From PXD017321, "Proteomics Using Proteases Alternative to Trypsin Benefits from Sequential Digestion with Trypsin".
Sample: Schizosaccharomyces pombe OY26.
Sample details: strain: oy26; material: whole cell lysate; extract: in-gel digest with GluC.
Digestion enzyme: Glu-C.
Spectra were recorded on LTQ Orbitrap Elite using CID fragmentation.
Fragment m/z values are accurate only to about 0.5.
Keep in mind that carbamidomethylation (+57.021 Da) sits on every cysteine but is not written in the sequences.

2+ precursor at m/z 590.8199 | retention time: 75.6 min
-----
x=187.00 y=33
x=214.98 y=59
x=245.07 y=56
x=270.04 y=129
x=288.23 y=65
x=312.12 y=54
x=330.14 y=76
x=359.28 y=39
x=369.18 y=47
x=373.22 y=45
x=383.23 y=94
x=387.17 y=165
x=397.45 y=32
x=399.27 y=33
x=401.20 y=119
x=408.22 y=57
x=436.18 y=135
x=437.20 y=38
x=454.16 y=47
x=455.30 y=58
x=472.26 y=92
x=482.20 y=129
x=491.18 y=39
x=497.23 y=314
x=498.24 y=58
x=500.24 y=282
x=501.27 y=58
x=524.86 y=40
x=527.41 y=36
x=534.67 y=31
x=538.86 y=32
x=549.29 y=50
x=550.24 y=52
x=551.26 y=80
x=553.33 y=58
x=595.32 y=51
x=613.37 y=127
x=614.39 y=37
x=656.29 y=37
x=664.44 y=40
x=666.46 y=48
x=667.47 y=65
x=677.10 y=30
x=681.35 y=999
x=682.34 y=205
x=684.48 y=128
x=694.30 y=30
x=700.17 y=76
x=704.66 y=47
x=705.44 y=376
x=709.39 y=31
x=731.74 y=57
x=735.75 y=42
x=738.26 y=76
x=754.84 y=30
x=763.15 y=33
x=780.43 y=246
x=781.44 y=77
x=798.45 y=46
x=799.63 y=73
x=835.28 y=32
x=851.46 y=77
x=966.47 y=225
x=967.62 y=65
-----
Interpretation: ITDAVLANIHN, probability 99%
Mods: none
Calculated monoisotopic mass: 1179.6248 Da
Error: +0.4 ppm
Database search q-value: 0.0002
Species: Schizosaccharomyces pombe
Observed mass: 1179.625 Da
Order not fixed by the main ion series: I1-T2, H10-N11
Fragment matches:
* 681.35 = y6
* 497.23 = y4
* 500.24 = b5
* 780.43 = y7
* 966.47 = y9
* 682.34 = y6 M+1
* 482.20 = b5-H2O
* 270.04 = y2
* 684.48 = b7
* 613.37 = b6
* 401.20 = b4
* 383.23 = y3 or b4-H2O
* 472.26 = a5
* 551.26 = y5-NH3
* 851.46 = y8
* 330.14 = b3
* 967.62 = y9 M+1
* 501.27 = b5 M+1
* 498.24 = y4 M+1
* 312.12 = b3-H2O
* 550.24 = y5-H2O
* 595.32 = b6-H2O
* 666.46 = b7-H2O
* 798.45 = b8
* 373.22 = a4
* 614.39 = b6 M+1